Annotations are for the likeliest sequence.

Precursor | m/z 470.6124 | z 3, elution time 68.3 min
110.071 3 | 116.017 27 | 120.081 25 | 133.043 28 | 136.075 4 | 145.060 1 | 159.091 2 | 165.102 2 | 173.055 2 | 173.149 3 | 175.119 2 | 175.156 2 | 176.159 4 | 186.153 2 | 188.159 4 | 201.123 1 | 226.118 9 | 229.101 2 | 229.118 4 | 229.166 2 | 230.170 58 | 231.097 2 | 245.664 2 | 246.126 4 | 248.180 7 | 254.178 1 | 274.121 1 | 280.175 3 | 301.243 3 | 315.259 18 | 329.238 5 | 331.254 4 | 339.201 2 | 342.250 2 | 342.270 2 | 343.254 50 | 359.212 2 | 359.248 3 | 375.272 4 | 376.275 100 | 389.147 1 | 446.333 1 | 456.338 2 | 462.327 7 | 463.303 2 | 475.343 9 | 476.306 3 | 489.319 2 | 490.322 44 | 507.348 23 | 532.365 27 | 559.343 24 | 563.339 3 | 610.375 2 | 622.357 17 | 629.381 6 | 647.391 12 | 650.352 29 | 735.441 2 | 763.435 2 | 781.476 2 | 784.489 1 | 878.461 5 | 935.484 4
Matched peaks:
120.08	imm F
133.04	imm C(cam)
145.06	DG-CO internal
173.06	DG internal
201.12	LD-CO internal
229.12	LD internal
230.17	whole tag
246.13	C(+57.02)L-CO internal
274.12	C(+57.02)L internal
315.26	a1
343.25	b1
359.25	y1-NH3
376.28	y1
389.15	C(+57.02)LD internal
462.33	a2
475.34	y2
490.32	b2
532.37	y3
622.36	a3
629.38	y4-H2O
647.39	y4
650.35	b3
735.44	a4
763.44	b4
878.46	b5
935.48	b6
Suggested sequence: (+229.16)-IFC(+57.02)LDGVK(+229.16) 99%
Formula: C59[13C]8H110N12[15N]2O16S; Error: -0.0 ppm; Intensity explained: 73%; Cleavages seen: 7 of 7; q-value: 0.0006

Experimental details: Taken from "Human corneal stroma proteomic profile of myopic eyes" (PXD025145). The sample originates from Homo sapiens. Experimental condition: run type: fraction series; material: corneal stroma tissue (surgical lenticule); clinical group: myopia; tmt channels: low myopia (3 pools) and high myopia (3 pools); fraction: fraction 14. Peptides were generated by digestion with trypsin. Spectra from Q Exactive, fragmentation method HCD.